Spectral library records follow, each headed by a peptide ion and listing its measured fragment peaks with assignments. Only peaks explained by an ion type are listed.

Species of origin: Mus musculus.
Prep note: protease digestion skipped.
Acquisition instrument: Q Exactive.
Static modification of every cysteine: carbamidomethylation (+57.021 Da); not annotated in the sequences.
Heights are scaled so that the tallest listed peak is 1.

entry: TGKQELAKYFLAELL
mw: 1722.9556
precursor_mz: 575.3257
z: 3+
mz: [102.055, 120.081, 132.102, 136.076, 201.087, 245.186, 283.144, 287.172, 311.139, 415.227, 544.273, 552.315, 583.818, 640.353, 657.356, 728.394, 1350.745, 1479.788]
intensity: [0.42, 0.92, 1.00, 0.29, 0.19, 0.43, 0.27, 0.11, 0.12, 0.09, 0.21, 0.10, 0.12, 0.30, 0.14, 0.44, 0.50, 0.48]
label: ["immonium E", "immonium F", "y1", "immonium Y", "internal-AE", "y2", "internal-YF-CO", "b3", "internal-YF", "b4", "b5", "internal-KYFL", "b10++", "b11++", "b6", "b7", "b12", "b13"]
Match probability: 99%

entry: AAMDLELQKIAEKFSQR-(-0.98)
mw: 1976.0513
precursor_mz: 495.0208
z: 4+
mz: [104.052, 115.087, 120.080, 143.081, 201.087, 201.122, 229.118, 243.132, 247.074, 389.223, 432.738, 489.278, 536.290, 553.322, 664.390, 793.420, 864.457, 977.540, 1216.687, 1346.780, 1475.826, 1703.937]
intensity: [0.46, 0.90, 0.59, 0.37, 0.08, 0.40, 0.08, 0.13, 0.40, 0.14, 0.09, 0.11, 0.34, 0.18, 0.24, 0.09, 0.38, 0.18, 0.22, 0.67, 1.00, 0.47]
label: ["immonium M", "a2", "immonium F", "b2", "internal-AE", "internal-DL-CO", "internal-DL", "internal-LE", "internal-MD", "y3", "y7++", "y8++", "y4", "y9++", "y5", "y6", "y7", "y8", "y10-NH3", "y11", "y12", "y14"]
Match probability: 99%